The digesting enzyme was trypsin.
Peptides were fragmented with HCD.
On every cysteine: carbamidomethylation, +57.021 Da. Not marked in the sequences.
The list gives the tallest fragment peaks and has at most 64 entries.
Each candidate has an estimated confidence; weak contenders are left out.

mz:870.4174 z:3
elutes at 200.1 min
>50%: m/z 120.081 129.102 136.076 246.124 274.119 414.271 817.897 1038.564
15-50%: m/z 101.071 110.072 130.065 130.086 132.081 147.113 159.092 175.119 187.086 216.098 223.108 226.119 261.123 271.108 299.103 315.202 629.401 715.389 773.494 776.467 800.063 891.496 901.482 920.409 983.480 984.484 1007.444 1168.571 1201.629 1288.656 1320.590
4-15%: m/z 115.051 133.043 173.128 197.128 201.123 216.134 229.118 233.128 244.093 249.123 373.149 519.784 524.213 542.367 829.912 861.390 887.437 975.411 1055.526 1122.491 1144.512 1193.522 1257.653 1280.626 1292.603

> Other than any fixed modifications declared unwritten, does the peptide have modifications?
Nope.

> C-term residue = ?
K, lysine.

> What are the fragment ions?
246.124 a2 | 414.271 y4 | 120.081 immonium F | 129.102 y1-H2O | 274.119 b2 | 136.076 immonium Y | 1038.564 y9 | 147.113 y1 | 891.496 y8 | 315.202 y6^2+ | 776.467 y7 | 130.086 y1-NH3 | 101.071 immonium Q | 1288.656 y11 | 216.098 int(SQ) | 159.092 immonium W | 1201.629 y10 | 629.401 y6 | 1168.571 y20^2+ | 542.367 y5 | 1122.491 b9 | 1193.522 b10 | 519.784 y9^2+ | 216.134 int(SK) | 975.411 b8

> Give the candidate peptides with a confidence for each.
#1 SWSQEDKNFAQSYFDFSKPGIK (confidence 0.99)

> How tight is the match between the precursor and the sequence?
The m/z calculates to 870.4151, so the error is +2.7 ppm.

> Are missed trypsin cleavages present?
The number of missed sites is 1: after K7.